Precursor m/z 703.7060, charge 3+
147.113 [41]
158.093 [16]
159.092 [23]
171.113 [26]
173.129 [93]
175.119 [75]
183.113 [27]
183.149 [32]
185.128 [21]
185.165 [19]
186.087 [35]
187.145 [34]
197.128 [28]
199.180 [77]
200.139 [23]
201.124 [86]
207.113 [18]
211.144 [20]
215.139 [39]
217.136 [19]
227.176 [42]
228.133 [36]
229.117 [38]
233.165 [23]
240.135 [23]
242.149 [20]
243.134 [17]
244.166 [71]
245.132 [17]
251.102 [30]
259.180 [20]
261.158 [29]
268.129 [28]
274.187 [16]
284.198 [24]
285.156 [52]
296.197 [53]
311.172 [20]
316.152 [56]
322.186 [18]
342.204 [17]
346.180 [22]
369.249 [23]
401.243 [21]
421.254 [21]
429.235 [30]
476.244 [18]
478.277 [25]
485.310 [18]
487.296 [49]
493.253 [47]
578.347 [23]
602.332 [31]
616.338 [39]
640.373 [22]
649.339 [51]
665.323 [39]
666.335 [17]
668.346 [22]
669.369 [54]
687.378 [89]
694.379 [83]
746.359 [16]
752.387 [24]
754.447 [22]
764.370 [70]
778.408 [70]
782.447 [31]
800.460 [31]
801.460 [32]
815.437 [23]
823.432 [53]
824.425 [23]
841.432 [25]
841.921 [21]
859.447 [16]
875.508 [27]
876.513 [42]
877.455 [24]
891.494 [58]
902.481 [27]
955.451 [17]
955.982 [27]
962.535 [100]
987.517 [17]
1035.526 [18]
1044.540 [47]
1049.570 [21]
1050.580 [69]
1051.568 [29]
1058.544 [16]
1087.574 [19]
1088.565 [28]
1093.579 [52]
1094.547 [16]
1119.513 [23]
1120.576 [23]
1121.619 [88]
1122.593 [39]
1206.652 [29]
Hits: {"RGDIVQIFDIEAYITNNK": 0.90}
Elemental formula: C94H149N25O30
Mass error: +2.8 ppm
Explained intensity: 9%
Cleavages seen: 8 of 17
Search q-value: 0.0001
Identified fragments:
  147.113 y1
  261.158 y2
  476.244 y4
  669.369 b6
  752.387 y6
  782.447 b7
  823.432 y7
  859.447 b15-17(2+)
  1044.540 b9
Further peaks fit a co-eluting peptide: VTLMAILEDVFR [z=2] - y1 175.119, b2 201.124, y2 322.186, y3 421.254, y5 665.323, y6 778.408, y7 891.494, y8 962.535, y10 1206.652

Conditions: Derived from Maribacter sp. MAR_2009_72. Sample details: strain: MAR_2009_72 (DSM 29384); material: cells; medium: HaHa_100V with 0.3 g/L casamino acids; treatment: galactose; dose: 2 g/L; time: harvest at OD600 0.25. Proteolytic enzyme: trypsin. Acquired on Q Exactive HF with HCD.